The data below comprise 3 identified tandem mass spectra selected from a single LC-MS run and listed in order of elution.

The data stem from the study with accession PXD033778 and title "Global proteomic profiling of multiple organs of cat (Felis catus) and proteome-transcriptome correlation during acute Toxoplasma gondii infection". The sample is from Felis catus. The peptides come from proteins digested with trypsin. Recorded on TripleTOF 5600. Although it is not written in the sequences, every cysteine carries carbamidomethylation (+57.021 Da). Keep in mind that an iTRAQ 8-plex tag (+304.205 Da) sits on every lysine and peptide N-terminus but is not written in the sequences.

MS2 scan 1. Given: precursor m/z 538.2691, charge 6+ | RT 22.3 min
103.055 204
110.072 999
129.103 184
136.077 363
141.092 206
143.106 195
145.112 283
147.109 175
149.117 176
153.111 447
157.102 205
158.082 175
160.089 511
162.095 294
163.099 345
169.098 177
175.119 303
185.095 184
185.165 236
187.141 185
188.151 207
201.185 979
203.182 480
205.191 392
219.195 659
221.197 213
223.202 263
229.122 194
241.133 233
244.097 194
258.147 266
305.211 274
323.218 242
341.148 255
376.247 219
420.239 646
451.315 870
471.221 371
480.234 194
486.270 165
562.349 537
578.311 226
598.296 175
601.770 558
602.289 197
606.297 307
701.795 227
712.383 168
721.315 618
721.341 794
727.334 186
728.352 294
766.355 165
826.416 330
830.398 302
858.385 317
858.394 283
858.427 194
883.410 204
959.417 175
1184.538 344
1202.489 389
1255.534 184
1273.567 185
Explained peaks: 110.072 is imm(H), 305.211 is intact tag, 341.148 is int. PAGD, 420.239 is b1, 451.315 is y1, 471.221 is b6-H2O 2+, 486.270 is int. VETR, 562.349 is y2-NH3, 578.311 is a3, 601.770 is b8 2+, 606.297 is b3, 701.795 is b10 2+, 721.341 is b4, 830.398 is a5, 858.394 is b5, 1255.534 is b9-H2O, 1273.567 is b9
ID: DGEDHTQDAELVETRPAGDGTFQK
Reliability: high
Modifications: only the fixed ones | Chemical formula: C122[13C]14H214N38[15N]2O50 | Calculated monoisotopic mass: 3223.5843 Da | Precursor mass error: -4.1 ppm | Measured neutral mass: 3223.571 Da | Residues whose order the peaks leave open: G2-E3, T6-D8, L11-Q23

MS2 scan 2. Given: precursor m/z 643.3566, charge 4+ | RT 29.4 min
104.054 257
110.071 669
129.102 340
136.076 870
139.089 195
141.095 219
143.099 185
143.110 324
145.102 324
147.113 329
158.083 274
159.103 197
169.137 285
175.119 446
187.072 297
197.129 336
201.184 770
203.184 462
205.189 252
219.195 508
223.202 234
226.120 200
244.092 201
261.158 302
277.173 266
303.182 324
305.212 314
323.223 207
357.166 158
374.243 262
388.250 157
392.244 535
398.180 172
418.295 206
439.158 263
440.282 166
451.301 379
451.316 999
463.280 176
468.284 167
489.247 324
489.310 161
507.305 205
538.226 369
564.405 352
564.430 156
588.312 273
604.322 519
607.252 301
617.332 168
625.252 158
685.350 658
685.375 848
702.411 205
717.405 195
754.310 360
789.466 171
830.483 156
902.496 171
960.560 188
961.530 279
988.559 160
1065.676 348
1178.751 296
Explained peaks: 104.054 is imm(M), 110.071 is imm(H), 305.212 is intact tag, 392.244 is b1, 451.316 is y1, 564.405 is y2, 604.322 is b3, 717.405 is b4, 830.483 is b5, 961.530 is b6
ID: SPDLLMHQGPPDTAEIIK
Reliability: high
Modifications: only the fixed ones | Chemical formula: C100[13C]14H188N28[15N]2O34S | Calculated monoisotopic mass: 2569.4035 Da | Precursor mass error: -2.4 ppm | Measured neutral mass: 2569.397 Da | Residues whose order the peaks leave open: P2-D3, H7-I16

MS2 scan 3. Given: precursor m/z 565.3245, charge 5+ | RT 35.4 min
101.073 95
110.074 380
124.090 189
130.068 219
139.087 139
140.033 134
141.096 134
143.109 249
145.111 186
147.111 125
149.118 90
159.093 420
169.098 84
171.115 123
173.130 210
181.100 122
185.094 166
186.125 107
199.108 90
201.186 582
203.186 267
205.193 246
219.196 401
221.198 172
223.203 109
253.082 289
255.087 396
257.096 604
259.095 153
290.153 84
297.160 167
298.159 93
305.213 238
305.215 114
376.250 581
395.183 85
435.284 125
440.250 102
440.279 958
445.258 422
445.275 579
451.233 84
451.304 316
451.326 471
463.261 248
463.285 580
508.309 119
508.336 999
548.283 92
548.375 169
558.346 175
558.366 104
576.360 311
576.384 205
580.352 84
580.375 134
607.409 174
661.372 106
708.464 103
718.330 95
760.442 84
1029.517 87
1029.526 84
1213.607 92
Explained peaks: 110.074 is imm(H), 305.213 is intact tag, 376.250 is b1, 435.284 is a2, 445.275 is b2-H2O, 451.326 is y1, 463.285 is b2, 508.336 is y2, 548.375 is a3, 558.346 is b3-H2O, 576.360 is b3, 607.409 is y3, 708.464 is y4
ID: ASLPTLGFTHFQPAQLTTVGK
Reliability: high
Modifications: only the fixed ones | Chemical formula: C116[13C]14H208N32[15N]2O35 | Calculated monoisotopic mass: 2821.5952 Da | Precursor mass error: -3.2 ppm | Measured neutral mass: 2821.586 Da | Residues whose order the peaks leave open: P4-T17